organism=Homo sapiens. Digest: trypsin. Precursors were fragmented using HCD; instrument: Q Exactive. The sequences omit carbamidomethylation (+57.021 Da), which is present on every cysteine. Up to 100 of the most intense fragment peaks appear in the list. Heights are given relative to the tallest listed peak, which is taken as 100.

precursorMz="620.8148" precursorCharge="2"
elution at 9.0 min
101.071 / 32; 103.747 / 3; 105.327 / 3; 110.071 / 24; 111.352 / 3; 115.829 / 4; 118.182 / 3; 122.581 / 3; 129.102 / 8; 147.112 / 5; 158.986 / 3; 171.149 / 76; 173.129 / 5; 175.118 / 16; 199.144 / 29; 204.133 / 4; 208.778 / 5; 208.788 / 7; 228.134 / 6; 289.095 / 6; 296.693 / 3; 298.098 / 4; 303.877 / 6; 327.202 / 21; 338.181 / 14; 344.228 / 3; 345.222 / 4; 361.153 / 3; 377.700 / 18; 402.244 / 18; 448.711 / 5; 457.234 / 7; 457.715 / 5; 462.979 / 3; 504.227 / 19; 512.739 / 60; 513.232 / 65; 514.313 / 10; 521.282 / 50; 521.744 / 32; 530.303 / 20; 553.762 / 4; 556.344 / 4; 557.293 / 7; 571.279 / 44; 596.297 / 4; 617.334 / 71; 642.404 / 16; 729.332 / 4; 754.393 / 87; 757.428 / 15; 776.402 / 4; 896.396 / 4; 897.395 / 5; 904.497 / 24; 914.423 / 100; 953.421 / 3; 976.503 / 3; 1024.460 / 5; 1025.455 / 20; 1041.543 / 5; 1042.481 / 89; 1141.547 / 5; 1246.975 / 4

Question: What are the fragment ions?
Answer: imm(Q) (101.071); imm(H) (110.071); a2 (171.149); y1 (175.118); b2 (199.144); internal VQ (228.134); internal QC (289.095); internal CH (298.098); b3 (327.202); y3 (345.222); y7²⁺ (377.700); y4 (402.244); y8²⁺ (457.715); y9-H2O²⁺ (512.739); y9-NH3²⁺ (513.232); y9²⁺ (521.744); y5 (530.303); y10²⁺ (571.279); y6 (617.334); y7 (754.393); b8 (896.396); y8-NH3 (897.395); y8 (914.423); b9 (953.421); y9-NH3 (1025.455); y9 (1042.481); y10 (1141.547)

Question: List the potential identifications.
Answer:
#1 VVQCHSQGGLR - very high

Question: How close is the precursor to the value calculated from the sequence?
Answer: That is an error of +0.7 ppm, since the calculated m/z is 620.8144.

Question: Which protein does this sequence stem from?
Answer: Exonuclease 3'-5' domain-containing protein 2 (EXD2, Q9NVH0), residues 563 to 573.